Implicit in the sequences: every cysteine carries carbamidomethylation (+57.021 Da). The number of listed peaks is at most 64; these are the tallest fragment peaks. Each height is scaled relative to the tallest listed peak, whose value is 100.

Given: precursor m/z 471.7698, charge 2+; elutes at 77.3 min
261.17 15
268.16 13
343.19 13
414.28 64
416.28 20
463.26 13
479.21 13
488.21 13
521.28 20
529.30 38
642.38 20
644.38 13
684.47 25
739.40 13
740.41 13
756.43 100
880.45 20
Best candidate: SVNLDPLGK
Chance of being right: 99%
Could also be: none in contention
Modifications: none
Formula: C41H71N11O14
Calculated monoisotopic mass: 941.5182 Da
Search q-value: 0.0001
Stretches of unproven order: S1-V2, P6-L7, G8-K9
Ion assignments: y4 414.28 | y5 529.30 | y6 642.38 | y7 756.43 | b7 739.40

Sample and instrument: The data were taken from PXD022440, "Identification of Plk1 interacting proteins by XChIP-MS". The material is from Xenopus laevis. Recorded for this sample: material: chromatin immunoprecipitate from sperm nuclei replicated in egg extract; extract: formaldehyde cross-linked chromatin immunoprecipitation, in-gel tryptic digest. Digestion was done with trypsin. Note that the instrument was TripleTOF 4600.